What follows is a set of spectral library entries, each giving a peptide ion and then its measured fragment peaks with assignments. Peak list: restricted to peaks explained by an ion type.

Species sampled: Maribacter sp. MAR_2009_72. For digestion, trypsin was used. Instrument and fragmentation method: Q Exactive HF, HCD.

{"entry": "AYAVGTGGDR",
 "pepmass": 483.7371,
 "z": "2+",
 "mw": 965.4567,
 "ms2": [[72.081, 13, "V immonium"], [136.076, 49, "Y immonium"], [143.118, 20, "int. AV-CO"], [158.092, 4, "y1-NH3"], [171.112, 7, "int. AV"], [175.119, 20, "y1"], [207.113, 100, "a2"], [235.108, 92, "b2"], [272.628, 4, "y6-H2O++"], [306.145, 59, "b3"], [322.161, 3, "y7-H2O++"], [347.169, 2, "y3"], [404.188, 12, "y4"], [505.235, 11, "y5"], [544.247, 8, "y6-H2O"], [545.235, 5, "y6-NH3"], [562.258, 87, "y6"], [661.326, 40, "y7"], [714.351, 4, "y8-H2O"], [732.362, 50, "y8"]]}
Match probability: 0.99